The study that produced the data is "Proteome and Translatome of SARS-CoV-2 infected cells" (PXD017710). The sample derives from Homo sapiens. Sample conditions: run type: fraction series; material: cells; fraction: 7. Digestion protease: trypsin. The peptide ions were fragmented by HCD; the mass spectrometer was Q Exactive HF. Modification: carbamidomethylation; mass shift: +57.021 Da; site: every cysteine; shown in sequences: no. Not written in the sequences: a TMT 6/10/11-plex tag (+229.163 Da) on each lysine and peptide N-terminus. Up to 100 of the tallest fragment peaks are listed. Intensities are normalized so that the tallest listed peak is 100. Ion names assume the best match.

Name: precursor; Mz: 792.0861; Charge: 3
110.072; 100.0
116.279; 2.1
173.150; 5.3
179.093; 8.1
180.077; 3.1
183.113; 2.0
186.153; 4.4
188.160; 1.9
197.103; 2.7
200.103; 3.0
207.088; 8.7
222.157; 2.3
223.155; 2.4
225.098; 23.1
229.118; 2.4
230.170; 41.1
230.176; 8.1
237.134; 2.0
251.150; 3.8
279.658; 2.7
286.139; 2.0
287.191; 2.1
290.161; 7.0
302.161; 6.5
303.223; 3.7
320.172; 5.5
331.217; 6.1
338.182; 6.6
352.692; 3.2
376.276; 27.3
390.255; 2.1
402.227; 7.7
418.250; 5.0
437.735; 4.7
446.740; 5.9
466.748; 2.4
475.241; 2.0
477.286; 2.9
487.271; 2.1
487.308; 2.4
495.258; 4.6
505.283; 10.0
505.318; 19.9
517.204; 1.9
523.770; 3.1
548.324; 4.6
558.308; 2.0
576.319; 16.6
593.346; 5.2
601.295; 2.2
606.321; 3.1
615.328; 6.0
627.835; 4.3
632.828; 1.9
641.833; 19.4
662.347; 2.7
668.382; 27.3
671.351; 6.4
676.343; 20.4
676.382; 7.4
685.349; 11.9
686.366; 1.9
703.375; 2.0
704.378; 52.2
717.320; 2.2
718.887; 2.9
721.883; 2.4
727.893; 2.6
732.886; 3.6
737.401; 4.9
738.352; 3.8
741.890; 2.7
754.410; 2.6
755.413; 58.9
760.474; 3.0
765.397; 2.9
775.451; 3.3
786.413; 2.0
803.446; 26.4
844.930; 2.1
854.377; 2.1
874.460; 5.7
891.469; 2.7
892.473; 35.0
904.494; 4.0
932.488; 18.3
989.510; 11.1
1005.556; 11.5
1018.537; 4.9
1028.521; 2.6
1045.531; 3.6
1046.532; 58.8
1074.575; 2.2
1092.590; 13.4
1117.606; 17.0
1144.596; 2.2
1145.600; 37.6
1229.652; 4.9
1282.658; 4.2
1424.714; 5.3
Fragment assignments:
  376.276 y1
  505.318 y2
  668.382 y3
  755.413 y4
  892.473 y5
  446.740 y5++
  1005.556 y6
  1092.590 y7
  1229.652 y8
  615.328 y8++
  721.883 y11++
  331.217 b1
  418.250 b2
  505.283 b3
  576.319 b4
  704.378 b5
  803.446 b6
  932.488 b7
  989.510 b8
  1046.532 b9
  1145.600 b10
  1282.658 b11
  641.833 b11++
  685.349 b12++
  741.890 b13++
  487.308 y2-H2O
  737.401 y4-H2O
  874.460 y5-H2O
  437.735 y5-H2O++
  1074.575 y7-H2O
  606.321 y8-H2O++
  487.271 b3-H2O
  558.308 b4-H2O
  686.366 b5-H2O
  1028.521 b9-H2O
  632.828 b11-H2O++
  676.343 b12-H2O++
  732.886 b13-H2O++
  844.930 b15-H2O++
  303.223 a1
  390.255 a2
  477.286 a3
  548.324 a4
  676.382 a5
  775.451 a6
  904.494 a7
  1018.537 a9
  1117.606 a10
  197.103 internal HS-CO
  200.103 internal AQ
  207.088 internal HS-H2O
  223.155 internal LH-CO
  225.098 internal HS
  229.118 internal VE
  237.134 internal VH
  251.150 internal LH
  286.139 internal VEG
  320.172 internal HSL-H2O
  338.182 internal HSL
  475.241 internal HSLH
  517.204 internal HSYE
  110.072 immonium H
  230.170 intact tag
Suggested sequence: TSSAQVEGGVHSLHSYEK
Confidence: confident, 99%
Lower-ranked matches: none in contention
Formula: C97[13C]8H166N26[15N]2O34
Precursor error: +1.4 ppm
Matched intensity: 85%
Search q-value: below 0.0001
From protein: Inosine-5'-monophosphate dehydrogenase 2 (IMPDH2, P12268)
Residues: 494-511
Precursor neutral mass: 2373.236 Da